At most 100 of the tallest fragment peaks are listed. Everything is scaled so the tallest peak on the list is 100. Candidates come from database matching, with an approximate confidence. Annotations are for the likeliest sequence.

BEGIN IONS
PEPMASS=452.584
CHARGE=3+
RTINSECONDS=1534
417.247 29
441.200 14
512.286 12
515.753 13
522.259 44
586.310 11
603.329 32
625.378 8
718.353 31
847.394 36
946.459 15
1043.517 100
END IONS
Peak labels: y8 = 1043.517, y8^2 = 522.259, y6 = 847.394, y4 = 603.329, y5 = 718.353, y3 = 417.247, y7 = 946.459, internal PVED = 441.200, y9^2 = 586.310
First choice: IAKPVEDWELR - almost certain
Modifications: none | Formula: C62H98N16O18 | Calculated monoisotopic mass: 1354.7245 Da | Explained intensity: 91% | Bond coverage: 7 of 10 | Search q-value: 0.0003

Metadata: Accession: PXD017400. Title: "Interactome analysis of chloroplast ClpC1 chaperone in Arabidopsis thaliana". Source organism: Arabidopsis thaliana. Sample details: material: rosette leaf, StrepTactin affinity eluate. Cleaved with trypsin. Source instrument: Q Exactive.